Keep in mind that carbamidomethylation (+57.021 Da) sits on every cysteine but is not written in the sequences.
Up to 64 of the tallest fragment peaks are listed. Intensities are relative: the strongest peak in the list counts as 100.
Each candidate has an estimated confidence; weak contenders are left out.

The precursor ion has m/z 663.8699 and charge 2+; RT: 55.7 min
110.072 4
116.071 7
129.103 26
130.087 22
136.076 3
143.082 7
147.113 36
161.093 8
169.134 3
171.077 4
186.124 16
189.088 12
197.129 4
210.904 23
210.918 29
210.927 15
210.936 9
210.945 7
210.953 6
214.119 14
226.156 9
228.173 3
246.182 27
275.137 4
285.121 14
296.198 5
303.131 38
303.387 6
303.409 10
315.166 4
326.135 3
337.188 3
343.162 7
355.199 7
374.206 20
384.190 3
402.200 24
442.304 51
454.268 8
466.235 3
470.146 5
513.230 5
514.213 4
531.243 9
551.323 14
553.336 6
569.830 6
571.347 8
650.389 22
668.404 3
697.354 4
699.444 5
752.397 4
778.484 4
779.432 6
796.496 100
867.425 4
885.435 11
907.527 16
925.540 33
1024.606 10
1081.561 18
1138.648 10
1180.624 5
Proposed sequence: STNVEPKEPVVK - high
Modifications: none
Molecular formula: C58H99N15O20
Calculated mass: 1325.7191 Da
Mass error: +4.6 ppm
Share of listed intensity explained: 81%
Cleavages seen: 9 of 11
Peptide ends: one end was not made by the enzyme
Stretches of unproven order: S1-T2, P9-V10
Assignments: 796.496 y(7) | 442.304 y(4) | 303.131 b(3) | 147.113 y(1) | 925.540 y(8) | 246.182 y(2) | 129.103 y(1)-18 | 402.200 b(4) | 650.389 PKEPVV internal | 130.087 y(1)-17 | 374.206 a(4) | 1081.561 b(10) | 907.527 y(8)-18 | 186.124 NV-28 internal | 285.121 b(3)-18 | 551.323 PKEPV internal | 214.119 NV internal | 189.088 b(2) | 885.435 b(8) | 1138.648 y(10) | 1024.606 y(9) | 226.156 PK internal | 531.243 b(5) | 161.093 a(2) | 454.268 y(8)-18^2+ | 571.347 y(5) | 355.199 EPK internal | 343.162 NVE internal | 569.830 y(10)^2+ | 553.336 y(5)-18 | 1180.624 b(11) | 699.444 y(6) | 296.198 PVV internal | 513.230 b(5)-18 | 171.077 b(2)-18 | 275.137 a(3) | 778.484 y(7)-18 | 197.129 PV internal | 514.213 b(5)-17 | 867.425 b(8)-18 | 315.166 TNV internal | 169.134 PV-28 internal | 228.173 y(2)-18 | 384.190 b(4)-18 | 337.188 EPK-18 internal

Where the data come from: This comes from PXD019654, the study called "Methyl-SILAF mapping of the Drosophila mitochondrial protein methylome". The biological material was derived from Drosophila melanogaster. The proteins had been digested by trypsin. The method of fragmentation was HCD.